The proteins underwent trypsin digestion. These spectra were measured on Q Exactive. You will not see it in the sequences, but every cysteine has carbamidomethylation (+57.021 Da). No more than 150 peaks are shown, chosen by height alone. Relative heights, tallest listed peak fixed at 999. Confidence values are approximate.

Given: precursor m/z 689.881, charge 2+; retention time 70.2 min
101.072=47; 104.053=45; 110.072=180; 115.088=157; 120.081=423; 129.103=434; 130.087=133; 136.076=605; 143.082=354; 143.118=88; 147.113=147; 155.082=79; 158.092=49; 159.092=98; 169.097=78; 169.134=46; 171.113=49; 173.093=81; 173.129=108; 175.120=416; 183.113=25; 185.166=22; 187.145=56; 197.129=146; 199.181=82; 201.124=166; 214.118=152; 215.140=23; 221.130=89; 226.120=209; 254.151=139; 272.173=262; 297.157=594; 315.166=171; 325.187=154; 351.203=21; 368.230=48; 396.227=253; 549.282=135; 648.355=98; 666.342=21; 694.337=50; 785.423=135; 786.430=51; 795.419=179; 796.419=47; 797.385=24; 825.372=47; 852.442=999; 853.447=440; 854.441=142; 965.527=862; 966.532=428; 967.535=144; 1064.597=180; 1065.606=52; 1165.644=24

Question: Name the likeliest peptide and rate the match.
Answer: AAATVIGFVTCLR
Reliability: near certain
Other contenders: n/a

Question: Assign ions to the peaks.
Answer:
mz,ion
115.088,a2
120.081,F immonium
143.082,b2
143.118,internal IG-CO
155.082,internal AT-H2O
158.092,y1-NH3
171.113,internal IG
173.093,internal AT
173.129,internal TV-CO
175.120,y1
183.113,internal TV-H2O
201.124,internal TV
214.118,b3
297.157,b4-H2O
315.166,b4
396.227,b5-H2O
549.282,y4
648.355,y5
795.419,y6
796.419,y6 iso1
852.442,y7
853.447,y7 iso1
965.527,y8
966.532,y8 iso1
967.535,y8 iso2
1064.597,y9
1065.606,y9 iso1
1165.644,y10

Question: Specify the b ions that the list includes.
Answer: b2, b3 and b4.

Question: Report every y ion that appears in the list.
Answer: y1, y4, y5, y6, y7, y8, y9 and y10.